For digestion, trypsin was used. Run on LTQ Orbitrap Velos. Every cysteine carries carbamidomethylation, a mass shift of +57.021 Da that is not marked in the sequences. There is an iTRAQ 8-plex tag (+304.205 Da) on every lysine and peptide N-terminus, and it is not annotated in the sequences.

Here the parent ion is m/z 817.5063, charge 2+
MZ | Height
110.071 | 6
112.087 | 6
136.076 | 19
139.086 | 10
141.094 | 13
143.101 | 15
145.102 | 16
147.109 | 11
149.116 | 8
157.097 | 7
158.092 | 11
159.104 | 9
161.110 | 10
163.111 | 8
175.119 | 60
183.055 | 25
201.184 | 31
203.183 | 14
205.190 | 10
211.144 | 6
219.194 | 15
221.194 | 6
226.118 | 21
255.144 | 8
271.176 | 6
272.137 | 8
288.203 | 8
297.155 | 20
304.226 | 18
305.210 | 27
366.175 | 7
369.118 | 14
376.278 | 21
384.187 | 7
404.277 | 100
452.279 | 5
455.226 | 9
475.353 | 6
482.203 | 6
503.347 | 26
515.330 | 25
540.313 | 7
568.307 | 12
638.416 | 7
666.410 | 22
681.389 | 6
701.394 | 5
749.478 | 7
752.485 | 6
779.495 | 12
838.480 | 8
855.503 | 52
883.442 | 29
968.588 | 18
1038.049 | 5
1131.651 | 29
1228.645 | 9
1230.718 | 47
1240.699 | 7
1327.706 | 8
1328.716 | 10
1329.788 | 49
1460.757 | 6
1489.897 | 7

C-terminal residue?
Arginine [R].

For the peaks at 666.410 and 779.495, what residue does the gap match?
With a residue mass of 113.084, leucine or isoleucine (L/I) matches the gap of 113.085.

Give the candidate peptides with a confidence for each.
VVYLPQASALIR
Confidence: 0.99

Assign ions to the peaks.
[(175.12, "y1"), (288.20, "y2"), (855.50, "y8"), (968.59, "y9"), (1131.65, "y10"), (1230.72, "y11"), (404.28, "b1"), (503.35, "b2"), (666.41, "b3"), (779.50, "b4"), (158.09, "y1-NH3"), (271.18, "y2-NH3"), (838.48, "y8-NH3"), (475.35, "a2"), (638.42, "a3"), (211.14, "internal LP"), (226.12, "internal PQ"), (297.16, "internal PQA"), (384.19, "internal PQAS"), (455.23, "internal PQASA"), (568.31, "internal PQASAL"), (112.09, "immonium R-NH3"), (136.08, "immonium Y"), (305.21, "tag ion")]

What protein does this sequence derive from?
Uncharacterized protein (PTTT1_LOCUS3804, A0A8J9SE19), residues 179 to 190.